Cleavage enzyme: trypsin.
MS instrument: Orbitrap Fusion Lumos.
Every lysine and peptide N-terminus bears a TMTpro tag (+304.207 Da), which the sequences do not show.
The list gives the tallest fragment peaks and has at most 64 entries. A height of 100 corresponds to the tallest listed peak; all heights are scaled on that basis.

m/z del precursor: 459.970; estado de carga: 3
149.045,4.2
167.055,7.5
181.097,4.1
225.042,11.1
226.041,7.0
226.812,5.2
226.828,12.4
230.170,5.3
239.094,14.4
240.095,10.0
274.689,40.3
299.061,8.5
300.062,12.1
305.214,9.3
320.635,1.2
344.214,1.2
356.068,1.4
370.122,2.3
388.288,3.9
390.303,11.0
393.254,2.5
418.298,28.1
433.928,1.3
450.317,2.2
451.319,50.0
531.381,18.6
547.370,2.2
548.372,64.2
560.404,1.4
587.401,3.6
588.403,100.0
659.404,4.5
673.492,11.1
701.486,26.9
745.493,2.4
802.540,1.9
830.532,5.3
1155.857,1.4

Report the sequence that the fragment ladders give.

The precursor appears at m/z 459.970 with charge 3+; its neutral mass is 1376.888 Da.

b-ion ladder, read starting at the N-terminus, from a single proton (1.007):
b1 418.298: +417.291 = L/I with the terminal +304.21
b2 531.381: +113.083 = L/I
b3 588.403: +57.022 = G
b4 701.486: +113.083 = L/I
b5 830.532: +129.046 = E
MH+ - H2O - last b ion: 529.35 = maybe K(+304.21) + P; order not shown

Sequence with mass gaps: LLGLE{529.35}. Leu and Ile weigh the same, so both are written L.

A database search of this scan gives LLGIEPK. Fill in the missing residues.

Gap 529.35 -> PK[TMTpro] (529.355)
Peptide mass: 1376.889 Da (calculated).

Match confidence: 0.98
Fragment ions: y2^2+ = 274.689, cleaved tag = 305.214, a1 = 390.303, b1 = 418.298, y1 = 451.319, b2 = 531.381, y2 = 548.372, a3 = 560.404, b3 = 588.403, y3-H2O = 659.404, a4 = 673.492, b4 = 701.486, b5 = 830.532